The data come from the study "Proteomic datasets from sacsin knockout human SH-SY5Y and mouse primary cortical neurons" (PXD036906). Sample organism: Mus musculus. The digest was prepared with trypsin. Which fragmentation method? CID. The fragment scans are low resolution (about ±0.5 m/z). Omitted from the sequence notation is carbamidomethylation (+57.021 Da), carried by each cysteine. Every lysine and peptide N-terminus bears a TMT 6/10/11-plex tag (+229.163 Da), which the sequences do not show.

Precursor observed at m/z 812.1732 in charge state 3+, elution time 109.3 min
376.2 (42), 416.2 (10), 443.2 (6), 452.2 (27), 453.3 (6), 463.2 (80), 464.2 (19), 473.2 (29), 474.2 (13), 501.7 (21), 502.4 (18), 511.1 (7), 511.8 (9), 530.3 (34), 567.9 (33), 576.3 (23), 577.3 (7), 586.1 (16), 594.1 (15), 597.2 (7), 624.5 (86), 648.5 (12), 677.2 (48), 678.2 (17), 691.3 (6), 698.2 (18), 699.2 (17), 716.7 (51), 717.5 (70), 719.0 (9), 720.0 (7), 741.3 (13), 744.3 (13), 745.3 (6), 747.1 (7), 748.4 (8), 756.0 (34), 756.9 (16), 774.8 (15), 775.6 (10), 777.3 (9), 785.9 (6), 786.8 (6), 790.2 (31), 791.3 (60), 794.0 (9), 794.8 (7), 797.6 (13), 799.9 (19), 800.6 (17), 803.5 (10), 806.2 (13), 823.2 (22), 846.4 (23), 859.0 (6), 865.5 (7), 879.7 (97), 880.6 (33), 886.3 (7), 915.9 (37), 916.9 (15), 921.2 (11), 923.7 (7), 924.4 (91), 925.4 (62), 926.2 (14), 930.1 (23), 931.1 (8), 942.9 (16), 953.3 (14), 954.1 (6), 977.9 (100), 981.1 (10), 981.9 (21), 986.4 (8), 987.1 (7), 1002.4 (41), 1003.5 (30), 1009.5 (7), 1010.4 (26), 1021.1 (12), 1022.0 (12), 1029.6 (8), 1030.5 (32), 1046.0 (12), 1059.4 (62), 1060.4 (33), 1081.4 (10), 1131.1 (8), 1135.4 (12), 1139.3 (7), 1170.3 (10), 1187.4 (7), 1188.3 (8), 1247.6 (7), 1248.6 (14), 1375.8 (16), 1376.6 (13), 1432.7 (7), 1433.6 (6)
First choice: LNQLLLPLLQGPDITLSK
Confidence: 0.99
PTMs: only the fixed ones
Calculated mass: 2433.4976 Da
Mass error: +0.1 ppm
Intensity explained: 51%
Protein: Anaphase-promoting complex subunit 5 (Anapc5, Q8BTZ4)
Order not shown by the fragments: L1-L4, P7-L9, P12-D13
Matched peaks:
ion	m/z
y1	376.2
y2	463.2
y2 iso1	464.2
y7²⁺	501.7
y8²⁺	530.3
y3	576.3
y3 iso1	577.3
y9²⁺	594.1
b9²⁺	624.5
y4	677.2
y4 iso1	678.2
b4	698.2
b11²⁺	716.7
y12²⁺	756.0
y5	790.2
prec-H2O³⁺	806.2
b13²⁺	823.2
b14²⁺	879.7
b6	924.4
b6 iso1	925.4
b15²⁺	930.1
b16²⁺	986.4
y7	1002.4
b17-H2O²⁺	1021.1
b17²⁺	1030.5
y8	1059.4
y8 iso1	1060.4
y9	1187.4
b9	1247.6
b10	1375.8
b10 iso1	1376.6
b11	1432.7
b11 iso1	1433.6